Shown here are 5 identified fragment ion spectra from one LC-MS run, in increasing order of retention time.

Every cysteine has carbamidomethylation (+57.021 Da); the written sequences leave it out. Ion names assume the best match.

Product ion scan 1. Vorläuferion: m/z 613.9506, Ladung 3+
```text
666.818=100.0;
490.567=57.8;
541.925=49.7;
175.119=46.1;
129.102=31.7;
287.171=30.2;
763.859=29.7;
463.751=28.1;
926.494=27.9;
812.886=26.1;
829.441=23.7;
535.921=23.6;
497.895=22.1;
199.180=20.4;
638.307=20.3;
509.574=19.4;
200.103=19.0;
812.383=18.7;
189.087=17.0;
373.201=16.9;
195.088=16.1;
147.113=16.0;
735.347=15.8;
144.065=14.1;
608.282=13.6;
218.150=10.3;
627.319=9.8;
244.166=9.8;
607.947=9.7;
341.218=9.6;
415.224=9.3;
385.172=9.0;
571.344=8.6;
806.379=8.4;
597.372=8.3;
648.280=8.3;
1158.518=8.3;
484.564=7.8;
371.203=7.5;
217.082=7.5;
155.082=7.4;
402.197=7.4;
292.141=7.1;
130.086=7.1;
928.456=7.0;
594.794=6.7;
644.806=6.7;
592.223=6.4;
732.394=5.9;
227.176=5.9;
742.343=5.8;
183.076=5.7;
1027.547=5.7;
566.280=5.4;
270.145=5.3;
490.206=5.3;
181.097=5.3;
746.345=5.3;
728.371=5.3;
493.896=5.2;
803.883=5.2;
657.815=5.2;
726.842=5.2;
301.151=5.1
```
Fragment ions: 175.119: y_1, 373.201: y_6(2+), 566.280: y_9(2+), 594.794: y_10(2+), 638.307: y_11(2+), 666.818: y_12(2+), 735.347: y_13(2+), 763.859: y_14(2+), 509.574: y_14(3+), 812.383: y_15(2+), 541.925: y_15(3+), 217.082: b_2, 627.319: y_5-NH3, 728.371: y_6-NH3, 928.456: y_8-NH3, 657.815: y_12-H2O(2+), 490.206: b_5-H2O, 189.087: a_2, 607.947: prec-H2O(3+), 292.141: internal PGH, 608.282: prec-H2O(3+) isotope, 812.886: y_15(2+) isotope
Suggested sequence: DTPGHGSGWAETPRTDR - very high, 99%
Precursor neutral mass: 1838.830 Da

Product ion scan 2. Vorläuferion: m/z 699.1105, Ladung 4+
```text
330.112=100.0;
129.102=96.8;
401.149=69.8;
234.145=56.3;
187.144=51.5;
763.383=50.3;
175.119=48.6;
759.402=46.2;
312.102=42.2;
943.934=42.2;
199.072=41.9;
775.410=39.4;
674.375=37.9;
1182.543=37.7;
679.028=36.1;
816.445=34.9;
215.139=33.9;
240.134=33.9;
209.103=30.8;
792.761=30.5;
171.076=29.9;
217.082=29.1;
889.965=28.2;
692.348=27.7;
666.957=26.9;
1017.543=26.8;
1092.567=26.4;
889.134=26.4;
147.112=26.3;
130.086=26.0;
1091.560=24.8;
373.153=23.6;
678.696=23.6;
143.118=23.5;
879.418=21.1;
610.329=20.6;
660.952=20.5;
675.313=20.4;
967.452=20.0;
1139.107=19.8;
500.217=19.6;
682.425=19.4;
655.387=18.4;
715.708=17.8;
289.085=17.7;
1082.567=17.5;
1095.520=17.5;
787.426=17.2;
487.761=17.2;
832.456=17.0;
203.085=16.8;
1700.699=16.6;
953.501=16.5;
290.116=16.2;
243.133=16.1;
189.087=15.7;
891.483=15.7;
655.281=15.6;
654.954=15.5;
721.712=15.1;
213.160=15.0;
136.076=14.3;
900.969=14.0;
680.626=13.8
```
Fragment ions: 147.112: y_1, 234.145: y_2, 692.348: y_6, 763.383: y_7, 891.483: y_8, 1091.560: y_10, 610.329: y_11(2+), 674.375: y_12(2+), 775.410: y_14(2+), 953.501: y_17(2+), 1017.543: y_18(2+), 678.696: y_18(3+), 721.712: y_19(3+), 759.402: y_20(3+), 217.082: b_2, 129.102: y_1-H2O, 130.086: y_1-NH3, 675.313: y_6-NH3, 199.072: b_2-H2O, 330.112: b_3-H2O, 401.149: b_4-H2O, 500.217: b_5-H2O, 189.087: a_2, 203.085: internal MA, 213.160: internal VL, 215.139: internal LE-CO, 243.133: internal LE, 290.116: internal SMA, 679.028: y_18(3+) isotope, 1092.567: y_10 isotope
Suggested sequence: ESMAVLEKQDISDKKAEKATEEVSK - very high, 99%
Precursor neutral mass: 2792.413 Da

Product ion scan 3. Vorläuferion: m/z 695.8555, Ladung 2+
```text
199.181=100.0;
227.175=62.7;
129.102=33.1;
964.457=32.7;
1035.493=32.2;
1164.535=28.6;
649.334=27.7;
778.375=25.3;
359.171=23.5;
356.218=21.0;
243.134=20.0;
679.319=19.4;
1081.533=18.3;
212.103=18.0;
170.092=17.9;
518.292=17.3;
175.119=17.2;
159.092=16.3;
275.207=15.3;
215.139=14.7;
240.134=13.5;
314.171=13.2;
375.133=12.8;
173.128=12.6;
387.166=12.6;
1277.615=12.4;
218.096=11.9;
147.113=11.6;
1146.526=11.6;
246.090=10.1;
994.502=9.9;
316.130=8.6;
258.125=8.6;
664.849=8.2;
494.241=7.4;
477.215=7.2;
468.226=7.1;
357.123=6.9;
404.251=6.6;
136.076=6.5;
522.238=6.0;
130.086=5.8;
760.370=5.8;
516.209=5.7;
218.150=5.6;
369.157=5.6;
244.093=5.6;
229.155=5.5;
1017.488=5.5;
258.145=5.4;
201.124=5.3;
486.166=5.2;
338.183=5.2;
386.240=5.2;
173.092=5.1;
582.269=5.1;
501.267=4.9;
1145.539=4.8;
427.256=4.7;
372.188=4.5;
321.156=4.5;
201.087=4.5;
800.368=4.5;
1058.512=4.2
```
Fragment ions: 147.113: y_1, 275.207: y_2, 404.251: y_3, 518.292: y_4, 649.334: y_5, 778.375: y_6, 964.457: y_7, 1035.493: y_8, 1164.535: y_9, 1277.615: y_10, 227.175: b_2, 356.218: b_3, 427.256: b_4, 129.102: y_1-H2O, 130.086: y_1-NH3, 386.240: y_3-H2O, 501.267: y_4-NH3, 760.370: y_6-H2O, 1017.488: y_8-H2O, 1146.526: y_9-H2O, 199.181: a_2, 173.092: internal EA-CO, 201.087: internal EA, 215.139: internal LE-CO, 218.096: internal MN-CO, 240.134: internal EK-H2O, 243.134: internal LE, 244.093: internal NE, 246.090: internal MN, 258.125: internal AW, 258.145: internal EK, 314.171: internal LEA, 316.130: internal WE, 357.123: internal EMN-H2O, 369.157: internal EAW-H2O, 372.188: internal NEK, 375.133: internal EMN, 387.166: internal EAW, 516.209: internal EAWE, 159.092: Imm-W
Suggested sequence: ILEAWEMNEKK - very high, 99%
Precursor neutral mass: 1389.696 Da

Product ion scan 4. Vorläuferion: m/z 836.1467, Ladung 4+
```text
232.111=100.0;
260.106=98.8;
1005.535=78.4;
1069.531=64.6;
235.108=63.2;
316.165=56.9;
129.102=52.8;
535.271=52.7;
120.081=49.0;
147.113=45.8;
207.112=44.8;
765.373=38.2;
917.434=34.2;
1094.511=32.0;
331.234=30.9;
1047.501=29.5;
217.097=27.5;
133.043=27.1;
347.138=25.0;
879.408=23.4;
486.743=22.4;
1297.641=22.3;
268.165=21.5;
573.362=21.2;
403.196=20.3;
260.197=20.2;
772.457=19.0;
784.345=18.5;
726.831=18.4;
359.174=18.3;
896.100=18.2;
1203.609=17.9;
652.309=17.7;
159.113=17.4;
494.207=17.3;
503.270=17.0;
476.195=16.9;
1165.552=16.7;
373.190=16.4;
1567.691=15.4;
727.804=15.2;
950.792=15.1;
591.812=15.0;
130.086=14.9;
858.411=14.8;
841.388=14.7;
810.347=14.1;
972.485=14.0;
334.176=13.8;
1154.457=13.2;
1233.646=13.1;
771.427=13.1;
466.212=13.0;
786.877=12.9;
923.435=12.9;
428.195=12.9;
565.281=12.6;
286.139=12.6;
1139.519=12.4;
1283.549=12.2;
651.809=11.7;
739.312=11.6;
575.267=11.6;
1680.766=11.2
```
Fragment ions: 147.113: y_1, 260.197: y_2, 331.234: y_3, 573.362: y_5, 972.485: y_8, 486.743: y_8(2+), 1069.531: y_9, 535.271: y_9(2+), 591.812: y_10(2+), 1297.641: y_11, 879.408: y_23(3+), 235.108: b_2, 334.176: b_3, 494.207: b_4, 129.102: y_1-H2O, 130.086: y_1-NH3, 771.427: y_7-CH4SO, 1005.535: y_9-CH4SO, 503.270: y_9-CH4SO(2+), 1233.646: y_11-CH4SO, 217.097: b_2-H2O, 316.165: b_3-H2O, 476.195: b_4-H2O, 575.267: b_5-H2O, 207.112: a_2, 466.212: a_4, 286.139: internal LGD, 347.138: internal SVC, 359.174: internal VCV, 373.190: internal CVL, 739.312: internal PHM[Oxidation]DIE, 120.081: Imm-F, 133.043: Imm-C(cam)
Suggested sequence: FSVCVLGDQQHCDEAKAVDIPHM[Oxidation]DIEALK - high, 90%
Precursor neutral mass: 3340.558 Da

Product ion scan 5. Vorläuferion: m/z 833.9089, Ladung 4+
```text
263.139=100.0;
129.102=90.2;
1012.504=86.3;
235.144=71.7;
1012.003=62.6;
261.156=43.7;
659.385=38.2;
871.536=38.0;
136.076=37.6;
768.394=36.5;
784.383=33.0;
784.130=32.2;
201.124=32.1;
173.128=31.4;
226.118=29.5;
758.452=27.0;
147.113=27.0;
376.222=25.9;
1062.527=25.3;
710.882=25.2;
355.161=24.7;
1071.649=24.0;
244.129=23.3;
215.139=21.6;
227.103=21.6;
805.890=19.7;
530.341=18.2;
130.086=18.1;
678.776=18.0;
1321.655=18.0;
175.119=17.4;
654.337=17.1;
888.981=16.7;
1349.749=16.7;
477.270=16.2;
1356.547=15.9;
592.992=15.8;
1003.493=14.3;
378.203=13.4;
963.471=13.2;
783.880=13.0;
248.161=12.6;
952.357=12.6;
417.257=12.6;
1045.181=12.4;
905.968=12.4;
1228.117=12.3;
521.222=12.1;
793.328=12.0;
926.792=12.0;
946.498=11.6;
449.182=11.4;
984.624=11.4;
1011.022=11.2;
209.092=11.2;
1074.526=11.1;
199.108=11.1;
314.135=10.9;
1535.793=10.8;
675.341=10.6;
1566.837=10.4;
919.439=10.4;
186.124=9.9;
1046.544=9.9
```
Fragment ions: 147.113: y_1, 261.156: y_2, 654.337: y_13(2+), 710.882: y_14(2+), 1535.793: y_15, 768.394: y_15(2+), 888.981: y_17(2+), 592.992: y_17(3+), 946.498: y_18(2+), 1011.022: y_19(2+), 1046.544: y_20(2+), 1228.117: y_23(2+), 926.792: y_25(3+), 1012.504: y_27(3+), 783.880: y_28(4+), 201.124: b_2, 129.102: y_1-H2O, 130.086: y_1-NH3, 244.129: y_2-NH3, 173.128: a_2, 314.135: internal SPE, 355.161: internal PEQ, 449.182: internal WDF, 793.328: internal PEQHWD, 136.076: Imm-Y, 784.130: y_28(4+) isotope, 784.383: y_28(4+) 2nd isotope
Suggested sequence: ISPEQHWDFTAEDLKDLGEIGRGAYGSVNK - high, 90%
Precursor neutral mass: 3331.606 Da

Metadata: The analysed material came from Homo sapiens. Experimental condition: clinical group: histologically normal; time: fetal; material: ovary; extract: basic reversed-phase peptide fractionation; method: basic reversed-phase fractionation, LTQ Orbitrap Elite; fraction: 20. Digest: trypsin. The method of fragmentation was HCD.